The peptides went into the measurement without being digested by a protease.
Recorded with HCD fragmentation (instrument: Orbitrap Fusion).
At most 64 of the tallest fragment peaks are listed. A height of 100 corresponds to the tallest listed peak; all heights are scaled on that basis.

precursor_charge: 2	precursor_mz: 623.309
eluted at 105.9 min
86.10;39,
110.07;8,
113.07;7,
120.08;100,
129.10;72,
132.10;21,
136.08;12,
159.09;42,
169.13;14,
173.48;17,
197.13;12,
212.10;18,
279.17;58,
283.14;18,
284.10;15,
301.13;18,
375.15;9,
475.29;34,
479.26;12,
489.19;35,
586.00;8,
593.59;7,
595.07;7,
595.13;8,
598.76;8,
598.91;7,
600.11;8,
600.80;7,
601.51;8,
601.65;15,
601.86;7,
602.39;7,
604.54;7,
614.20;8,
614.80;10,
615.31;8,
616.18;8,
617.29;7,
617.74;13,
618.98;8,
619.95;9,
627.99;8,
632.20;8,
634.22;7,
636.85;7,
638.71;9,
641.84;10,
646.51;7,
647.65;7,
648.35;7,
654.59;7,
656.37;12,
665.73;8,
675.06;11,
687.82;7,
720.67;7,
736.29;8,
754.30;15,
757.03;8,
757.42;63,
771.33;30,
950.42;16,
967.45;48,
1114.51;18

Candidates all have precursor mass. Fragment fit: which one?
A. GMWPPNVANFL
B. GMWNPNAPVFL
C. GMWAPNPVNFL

B, GMWNPNAPVFL.

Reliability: very high
Interpreted peaks: 120.08 F immonium; 757.42 y7; 279.17 y2; 967.45 b9; 159.09 W immonium; 86.10 L/I immonium; 489.19 b4; 475.29 y4; 771.33 b7; 132.10 y1; 212.10 int. NP; 283.14 int. PNA; 1114.51 b10; 301.13 int. WN; 950.42 b9-NH3; 754.30 b7-NH3; 169.13 int. PV-CO; 479.26 int. PNAPV; 197.13 int. PV; 614.80 precursor-NH3++; 375.15 b3